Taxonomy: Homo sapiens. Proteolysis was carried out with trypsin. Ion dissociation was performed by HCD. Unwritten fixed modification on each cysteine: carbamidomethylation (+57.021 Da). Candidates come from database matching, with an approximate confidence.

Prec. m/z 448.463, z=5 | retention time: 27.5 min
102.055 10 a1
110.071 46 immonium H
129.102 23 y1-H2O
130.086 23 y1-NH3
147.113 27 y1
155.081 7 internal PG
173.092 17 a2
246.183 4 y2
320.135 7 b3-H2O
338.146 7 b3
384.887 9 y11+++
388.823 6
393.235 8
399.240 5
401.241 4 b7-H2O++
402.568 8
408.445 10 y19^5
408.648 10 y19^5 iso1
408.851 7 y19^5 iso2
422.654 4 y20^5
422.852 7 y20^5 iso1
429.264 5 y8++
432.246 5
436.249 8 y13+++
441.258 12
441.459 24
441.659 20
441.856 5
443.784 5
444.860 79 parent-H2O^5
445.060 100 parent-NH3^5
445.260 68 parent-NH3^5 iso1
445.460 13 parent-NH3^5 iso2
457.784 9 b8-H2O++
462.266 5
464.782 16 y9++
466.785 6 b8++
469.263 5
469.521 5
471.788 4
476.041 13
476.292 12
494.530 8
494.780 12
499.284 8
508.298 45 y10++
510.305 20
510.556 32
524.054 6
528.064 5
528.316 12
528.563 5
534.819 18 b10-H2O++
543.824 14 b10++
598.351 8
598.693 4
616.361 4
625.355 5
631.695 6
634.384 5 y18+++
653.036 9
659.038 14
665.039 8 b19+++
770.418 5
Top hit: EAHILRVLPGHSAGPRTVTVK
Estimated confidence: 90%
Alternatives: -
PTMs: none | Monoisotopic mass: 2237.2757 Da | Cleavages seen: 10 of 20 | Measured neutral mass: 2237.279 Da | Residues whose order the peaks leave open: I4-L8, P9-G10, G14-T19